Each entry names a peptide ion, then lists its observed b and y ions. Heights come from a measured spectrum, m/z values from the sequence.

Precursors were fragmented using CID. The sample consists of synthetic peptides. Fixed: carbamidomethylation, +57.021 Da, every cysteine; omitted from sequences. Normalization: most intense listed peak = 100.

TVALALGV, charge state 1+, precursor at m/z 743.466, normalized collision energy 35
272.160(4) (b3),
288.192(7) (y3),
359.229(4) (y4),
385.245(7) (b4),
456.282(46) (b5),
472.313(11) (y5),
543.350(25) (y6),
569.366(100) (b6),
626.387(68) (b7)

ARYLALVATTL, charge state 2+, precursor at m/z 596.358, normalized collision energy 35
228.146(1) (b2),
233.150(21) (y2),
334.197(12) (y3),
394.245(4) (b7(2+)),
405.234(29) (y4),
429.763(7) (b8(2+)),
480.287(25) (b9(2+)),
504.303(25) (y5),
530.811(82) (b10(2+)),
560.840(6) (y10(2+)),
575.330(28) (b5),
617.387(6) (y6),
688.424(35) (y7),
787.482(100) (b7),
801.508(3) (y8),
858.520(35) (b8),
959.567(35) (b9),
964.571(3) (y9),
1060.615(9) (b10)

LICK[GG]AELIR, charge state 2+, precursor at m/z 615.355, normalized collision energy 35
175.119(4) (y1),
227.175(5) (b2),
288.203(11) (y2),
301.187(1) (y5(2+)),
315.176(2) (b4(2+)),
350.694(1) (b5(2+)),
387.206(6) (b3),
401.287(17) (y3),
415.215(4) (b6(2+)),
422.256(2) (y6(2+)),
471.758(5) (b7(2+)),
502.271(100) (y7(2+)),
528.299(9) (b8(2+)),
530.330(30) (y4),
558.813(75) (y8(2+)),
601.367(41) (y5),
629.344(5) (b4),
700.381(8) (b5),
829.424(13) (b6),
843.505(18) (y6),
942.508(9) (b7),
1003.535(25) (y7),
1055.592(23) (b8),
1116.619(1) (y8)